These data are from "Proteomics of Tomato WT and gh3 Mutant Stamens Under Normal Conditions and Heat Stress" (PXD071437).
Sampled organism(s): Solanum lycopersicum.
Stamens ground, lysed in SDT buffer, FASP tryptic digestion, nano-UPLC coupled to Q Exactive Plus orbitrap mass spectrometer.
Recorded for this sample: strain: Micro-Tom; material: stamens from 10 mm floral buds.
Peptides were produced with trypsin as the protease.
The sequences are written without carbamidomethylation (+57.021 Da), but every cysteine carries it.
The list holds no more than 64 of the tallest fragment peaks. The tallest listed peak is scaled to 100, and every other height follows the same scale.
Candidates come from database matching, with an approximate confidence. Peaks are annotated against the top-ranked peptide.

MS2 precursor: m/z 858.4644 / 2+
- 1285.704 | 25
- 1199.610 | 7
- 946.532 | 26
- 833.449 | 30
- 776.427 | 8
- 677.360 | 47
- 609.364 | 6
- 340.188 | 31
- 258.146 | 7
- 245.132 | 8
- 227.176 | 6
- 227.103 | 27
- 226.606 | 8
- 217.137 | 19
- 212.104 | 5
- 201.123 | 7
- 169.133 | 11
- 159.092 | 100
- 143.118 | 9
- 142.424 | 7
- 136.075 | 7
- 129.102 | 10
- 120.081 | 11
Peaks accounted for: y1-H2O at 129.102; Y immonium at 136.075; W immonium at 159.092; y2-NH3 at 201.123; a2 at 217.137; int(PE) at 227.103; int(LI) at 227.176; b2 at 245.132; int(PEL) at 340.188; y6 at 677.360; y7 at 776.427; y8 at 833.449; y9 at 946.532; y12 at 1285.704
Candidates, best first: {"LMWPELIGVPAQYAK": 0.90}
Modified residues: none | Calculated mass: 1714.9116 Da | Error: +1.5 ppm | Explained intensity: 83% | Backbone bonds with an ion: 6 of 14 | From protein: Uncharacterized protein (A0A3Q7I8R1) | Location: 166-180 | Organism: Solanum lycopersicum | Neutral mass: 1714.914 Da